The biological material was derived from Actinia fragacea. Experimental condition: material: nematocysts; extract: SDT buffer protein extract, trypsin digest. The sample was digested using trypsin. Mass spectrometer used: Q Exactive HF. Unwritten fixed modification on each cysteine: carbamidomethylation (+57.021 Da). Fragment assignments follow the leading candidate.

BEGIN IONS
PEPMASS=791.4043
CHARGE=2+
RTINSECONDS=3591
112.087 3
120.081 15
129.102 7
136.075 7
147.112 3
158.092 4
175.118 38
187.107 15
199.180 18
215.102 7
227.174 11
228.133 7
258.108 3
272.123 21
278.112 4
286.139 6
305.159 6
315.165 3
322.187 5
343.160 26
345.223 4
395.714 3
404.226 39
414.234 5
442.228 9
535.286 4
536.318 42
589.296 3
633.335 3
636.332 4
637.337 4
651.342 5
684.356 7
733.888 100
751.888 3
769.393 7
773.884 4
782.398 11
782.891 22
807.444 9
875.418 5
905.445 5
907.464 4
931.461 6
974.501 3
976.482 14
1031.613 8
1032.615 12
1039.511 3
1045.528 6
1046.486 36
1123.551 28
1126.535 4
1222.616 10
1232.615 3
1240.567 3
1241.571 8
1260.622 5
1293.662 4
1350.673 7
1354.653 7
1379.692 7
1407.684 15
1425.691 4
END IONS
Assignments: 112.09 (immonium R-NH3), 120.08 (immonium F), 158.09 (y1-NH3), 175.12 (y1), 187.11 (a2), 215.10 (b2), 228.13 (int VGA), 272.12 (b3), 305.16 (y2-NH3), 315.17 (a4), 322.19 (y2), 343.16 (b4), 414.23 (a5), 442.23 (b5), 536.32 (y4), 589.30 (b6), 633.34 (y5-H2O), 651.34 (y5), 684.36 (y12++), 733.89 (y13++), 782.40 (precursor-H2O++), 782.89 (precursor-NH3++), 807.44 (y6), 905.45 (y7-NH3), 931.46 (b9), 976.48 (y8-NH3), 1046.49 (b10), 1123.55 (y9-NH3), 1222.62 (y10-NH3), 1232.62 (a12), 1260.62 (b12), 1293.66 (y11-NH3), 1350.67 (y12-NH3), 1379.69 (a13), 1407.68 (b13)
Suggested sequence: DVGAVFADRDTLFR
Confidence: 99%
Could also be: n/a
Calculated monoisotopic mass: 1580.7947 Da
Backbone bonds with an ion: 11 of 13
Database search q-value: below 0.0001
Neutral mass: 1580.794 Da
Order not fixed by the main ion series: A7-D8, T11-L12
Apparently also in the isolation window: ADVVESWIGDKEGIAQSEDIGR (3+), giving 286.14 (b3), 345.22 (y3), 875.42 (y8), 1045.53 (y10)